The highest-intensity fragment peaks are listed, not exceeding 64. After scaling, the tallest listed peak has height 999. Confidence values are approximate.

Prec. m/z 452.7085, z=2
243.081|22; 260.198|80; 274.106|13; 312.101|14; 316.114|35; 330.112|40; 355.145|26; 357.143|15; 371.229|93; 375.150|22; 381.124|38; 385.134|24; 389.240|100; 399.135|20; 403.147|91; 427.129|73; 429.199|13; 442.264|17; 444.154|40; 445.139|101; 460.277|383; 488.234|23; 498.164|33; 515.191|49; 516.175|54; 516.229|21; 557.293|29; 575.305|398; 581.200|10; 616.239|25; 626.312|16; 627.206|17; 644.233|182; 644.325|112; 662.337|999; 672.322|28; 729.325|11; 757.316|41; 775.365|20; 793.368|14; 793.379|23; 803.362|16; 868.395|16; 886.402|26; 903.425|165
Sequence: (pyro)-QMSDAELK
How sure: 99%
Molecular formula: C37H61N9O15S | Precursor error: +1.8 ppm | Share of listed intensity explained: 77% | Cleavages seen: 6 of 7 | From protein: Baseplate protein J-like barrel domain-containing protein (A0A6M4B7M4) | Location: 184-191 | Precursor neutral mass: 903.402 Da
Peak annotations: 243.081 = b2, 260.198 = y2, 274.106 = int. SDA, 312.101 = b3-H2O, 316.114 = int. DAE, 330.112 = b3, 371.229 = y3-H2O, 389.240 = y3, 403.147 = int. SDAE, 427.129 = b4-H2O, 429.199 = int. DAEL, 442.264 = y4-H2O, 445.139 = b4, 460.277 = y4, 498.164 = b5-H2O, 516.175 = b5, 557.293 = y5-H2O, 575.305 = y5, 627.206 = b6-H2O, 644.325 = y6-H2O, 662.337 = y6, 775.365 = y7-H2O, 793.379 = y7

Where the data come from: Digestion enzyme: trypsin. Recorded on timsTOF HT.